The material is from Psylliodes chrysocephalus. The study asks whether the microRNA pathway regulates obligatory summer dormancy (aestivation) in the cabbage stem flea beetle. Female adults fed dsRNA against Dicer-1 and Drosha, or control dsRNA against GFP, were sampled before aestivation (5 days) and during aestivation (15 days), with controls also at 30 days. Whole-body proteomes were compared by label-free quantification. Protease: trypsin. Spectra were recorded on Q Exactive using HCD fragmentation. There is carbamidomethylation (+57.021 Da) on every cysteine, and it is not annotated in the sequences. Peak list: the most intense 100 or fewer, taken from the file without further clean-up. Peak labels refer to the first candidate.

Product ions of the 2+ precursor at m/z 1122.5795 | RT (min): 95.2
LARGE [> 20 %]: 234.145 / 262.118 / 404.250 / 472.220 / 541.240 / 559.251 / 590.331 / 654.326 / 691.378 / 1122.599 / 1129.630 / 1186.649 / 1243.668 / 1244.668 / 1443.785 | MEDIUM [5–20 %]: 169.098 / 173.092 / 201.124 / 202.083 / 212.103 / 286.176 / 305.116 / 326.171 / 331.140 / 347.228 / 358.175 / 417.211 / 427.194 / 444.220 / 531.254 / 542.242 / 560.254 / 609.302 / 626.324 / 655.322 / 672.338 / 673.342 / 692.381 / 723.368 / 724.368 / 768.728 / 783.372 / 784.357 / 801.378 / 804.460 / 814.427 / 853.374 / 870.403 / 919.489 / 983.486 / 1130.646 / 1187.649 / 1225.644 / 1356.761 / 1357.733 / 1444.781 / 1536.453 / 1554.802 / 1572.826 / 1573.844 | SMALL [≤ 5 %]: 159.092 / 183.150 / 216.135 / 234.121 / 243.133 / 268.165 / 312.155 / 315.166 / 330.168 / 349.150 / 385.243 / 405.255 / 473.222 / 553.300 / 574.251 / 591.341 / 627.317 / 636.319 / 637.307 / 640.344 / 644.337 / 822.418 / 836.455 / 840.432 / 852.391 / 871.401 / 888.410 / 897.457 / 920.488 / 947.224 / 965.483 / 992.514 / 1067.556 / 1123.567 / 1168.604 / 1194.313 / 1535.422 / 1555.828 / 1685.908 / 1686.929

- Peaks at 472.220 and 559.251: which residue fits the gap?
  A difference of 87.031 is observed; it matches serine (S), residue mass 87.032.

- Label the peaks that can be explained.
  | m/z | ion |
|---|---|
| 234.15 | y2 +SK |
| 347.23 | y3 +L |
| 404.25 | y4 +G |
| 590.33 | y5 +W |
| 691.38 | y6 +T |
| 804.46 | y7 +L |
| 919.49 | y8 +D |
| 1129.63 | y10 +PL |
| 1186.65 | y11 +G |
| 1243.67 | y12 +G |
| 1356.76 | y13 +L |
| 1443.79 | y14 +S |
| 1572.83 | y15 +E |
| 1685.91 | y16 +L |
| 358.18 | b3 +[-17.0265]-QVF |
| 472.22 | b4 +N |
| 559.25 | b5 +S |
| 672.34 | b6 +L |
| 801.38 | b7 +E |
| 888.41 | b8 +S |
| 216.14 | y2-H2O |
| 541.24 | b5-H2O |
| 654.33 | b6-H2O |
| 783.37 | b7-H2O |
| 784.36 | b7-NH3 |
| 870.40 | b8-H2O |
| 983.49 | b9-H2O |
| 531.25 | a5 |
| 644.34 | a6 |
| 201.12 | internal SL |
| 202.08 | internal NS |
| 212.10 | internal GGP |
| 243.13 | internal LE |
| 262.12 | internal FN |
| 268.17 | internal GPL |
| 312.16 | internal SLE-H2O |
| 315.17 | internal NSL |
| 326.17 | internal PLD |
| 330.17 | internal SLE |
| 331.14 | internal FNS-H2O |
| 349.15 | internal FNS |
| 159.09 | immonium W |
| 405.26 | y4 13C |
| 473.22 | b4 13C |
| 542.24 | b5-H2O 13C |
| 560.25 | b5 13C |
| 673.34 | b6 13C |
| 692.38 | y6 13C |
| 871.40 | b8-H2O 13C |
| 920.49 | y8 13C |
| 1187.65 | y11 13C |
| 1244.67 | y12 13C |
| 1444.78 | y14 13C |

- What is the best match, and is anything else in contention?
  [-17.0265]-QVFNSLESLGGPLDLTWGLSK - 0.99

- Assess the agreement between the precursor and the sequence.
  The error is -1.3 ppm, given a calculated m/z of 1122.5810.

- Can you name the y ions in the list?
  y2, y3, y4, y5, y6, y7, y8, y10, y11, y12, y13, y14, y15 and y16.

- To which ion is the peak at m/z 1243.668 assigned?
  The signal at m/z 1243.668 is annotated y12: the last 12 residues (GGPLDLTWGLSK), charge 1+.